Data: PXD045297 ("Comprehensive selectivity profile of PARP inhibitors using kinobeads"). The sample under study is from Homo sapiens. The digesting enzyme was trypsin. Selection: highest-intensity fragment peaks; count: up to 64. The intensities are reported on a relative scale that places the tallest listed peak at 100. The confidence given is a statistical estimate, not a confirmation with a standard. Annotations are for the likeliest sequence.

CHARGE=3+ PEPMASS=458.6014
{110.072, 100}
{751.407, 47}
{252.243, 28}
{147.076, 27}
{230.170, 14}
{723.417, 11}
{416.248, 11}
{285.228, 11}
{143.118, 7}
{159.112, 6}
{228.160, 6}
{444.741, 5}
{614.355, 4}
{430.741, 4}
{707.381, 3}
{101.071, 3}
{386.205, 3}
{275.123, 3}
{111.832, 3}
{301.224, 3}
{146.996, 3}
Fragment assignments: 147.076 = y1, 416.248 = b1, 614.355 = b3, 751.407 = b4, 444.741 = b5(2+), 723.417 = a4, 275.123 = internal HH, 101.071 = Q immonium, 110.072 = H immonium, 230.170 = intact tag
Assignment: [+229.1629]-WPTHHLLIQ
Confidence: 0.98
Elemental formula: C63[13C]4H101N16[15N]O14
Mass error: +0.4 ppm
Matched intensity: 75%
Bonds covered: 5 of 8
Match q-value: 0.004
Protein match: Ferrochelatase, mitochondrial (FECH, P22830)
Protein positions: 227-235
Organism: Homo sapiens